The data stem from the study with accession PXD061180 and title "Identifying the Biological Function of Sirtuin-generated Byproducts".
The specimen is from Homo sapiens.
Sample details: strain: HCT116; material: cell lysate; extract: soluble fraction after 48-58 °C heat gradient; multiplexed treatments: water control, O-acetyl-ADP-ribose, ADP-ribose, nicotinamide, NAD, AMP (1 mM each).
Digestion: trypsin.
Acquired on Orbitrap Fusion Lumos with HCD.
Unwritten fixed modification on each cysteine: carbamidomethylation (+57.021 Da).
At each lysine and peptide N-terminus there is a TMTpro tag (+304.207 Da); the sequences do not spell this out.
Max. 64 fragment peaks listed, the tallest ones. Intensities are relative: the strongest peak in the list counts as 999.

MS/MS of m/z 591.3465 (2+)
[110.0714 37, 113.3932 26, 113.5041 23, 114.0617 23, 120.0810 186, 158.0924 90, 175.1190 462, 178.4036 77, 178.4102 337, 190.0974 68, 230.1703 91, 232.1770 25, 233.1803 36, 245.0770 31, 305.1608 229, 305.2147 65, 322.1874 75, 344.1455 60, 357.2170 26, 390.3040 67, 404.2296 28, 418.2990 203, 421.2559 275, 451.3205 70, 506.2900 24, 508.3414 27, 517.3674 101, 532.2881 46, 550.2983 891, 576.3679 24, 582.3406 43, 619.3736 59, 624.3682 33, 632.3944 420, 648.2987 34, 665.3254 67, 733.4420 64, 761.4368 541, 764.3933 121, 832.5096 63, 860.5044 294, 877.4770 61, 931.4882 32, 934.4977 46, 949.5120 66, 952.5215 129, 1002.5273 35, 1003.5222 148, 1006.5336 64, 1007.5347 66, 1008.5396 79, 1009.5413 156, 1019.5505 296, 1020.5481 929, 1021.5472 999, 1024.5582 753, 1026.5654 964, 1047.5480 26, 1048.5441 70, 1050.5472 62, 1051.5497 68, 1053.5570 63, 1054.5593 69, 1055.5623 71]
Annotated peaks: 120.0810 = immonium F, 158.0924 = y1-NH3, 175.1190 = y1, 305.1608 = y2-NH3, 305.2147 = whole tag, 322.1874 = y2, 344.1455 = int. VDE, 390.3040 = a1, 404.2296 = y3-NH3, 418.2990 = b1, 421.2559 = y3, 517.3674 = b2, 532.2881 = y4-H2O, 550.2983 = y4, 582.3406 = precursor-H2O++, 632.3944 = b3, 648.2987 = y5-NH3, 665.3254 = y5, 733.4420 = a4, 761.4368 = b4, 764.3933 = y6, 832.5096 = a5, 860.5044 = b5
Ranked matches: {"LVDEVFR": "99%"}
PTMs: only the fixed ones
Formula: C48[13C]7H89N11[15N]2O15
Theoretical neutral mass: 1180.6777 Da
Error: +0.7 ppm
Backbone bonds with an ion: 6 of 6
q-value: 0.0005
Taxon: Homo sapiens
Observed mass: 1180.678 Da
Termini: one end was not made by the enzyme
Stretches of unproven order: none